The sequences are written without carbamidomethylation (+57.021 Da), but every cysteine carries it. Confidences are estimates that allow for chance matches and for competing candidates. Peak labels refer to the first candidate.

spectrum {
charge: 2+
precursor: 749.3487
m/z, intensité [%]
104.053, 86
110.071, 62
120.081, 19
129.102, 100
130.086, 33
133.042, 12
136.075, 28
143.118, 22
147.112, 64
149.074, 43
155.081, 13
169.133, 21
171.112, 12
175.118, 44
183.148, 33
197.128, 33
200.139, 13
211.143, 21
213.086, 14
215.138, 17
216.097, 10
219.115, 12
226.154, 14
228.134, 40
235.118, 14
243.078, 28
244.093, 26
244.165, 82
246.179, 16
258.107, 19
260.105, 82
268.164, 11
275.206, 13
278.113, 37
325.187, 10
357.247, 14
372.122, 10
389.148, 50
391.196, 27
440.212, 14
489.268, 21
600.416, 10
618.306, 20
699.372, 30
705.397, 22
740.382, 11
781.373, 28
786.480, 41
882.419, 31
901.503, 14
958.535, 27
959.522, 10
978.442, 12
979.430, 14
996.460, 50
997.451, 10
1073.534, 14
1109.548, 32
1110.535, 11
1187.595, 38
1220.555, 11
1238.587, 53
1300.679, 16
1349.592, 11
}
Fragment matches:
147.112  y1+
246.179  y2+
489.268  y4+
618.306  y5+
781.373  y6+
882.419  y7+
996.460  y8+
1109.548  y9+
1238.587  y10+
260.105  b2+
389.148  b3+
129.102  y1-H2O+
130.086  y1-NH3+
978.442  y8-H2O+
979.430  y8-NH3+
243.078  b2-NH3+
372.122  b3-NH3+
104.053  Imm-M
136.075  Imm-Y
Hits:
1) MQELNTYENEVK (prob. 99%)
Modifications: none; Precursor error: +0.8 ppm; Explained intensity: 43%; Cleavages seen: 9 of 11; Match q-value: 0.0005; Observed mass: 1496.683 Da; Order not fixed by the main ion series: M1-Q2, N9-E10

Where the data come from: The study covers Aedes aegypti and Dengue virus. Enzyme used for proteolysis: trypsin.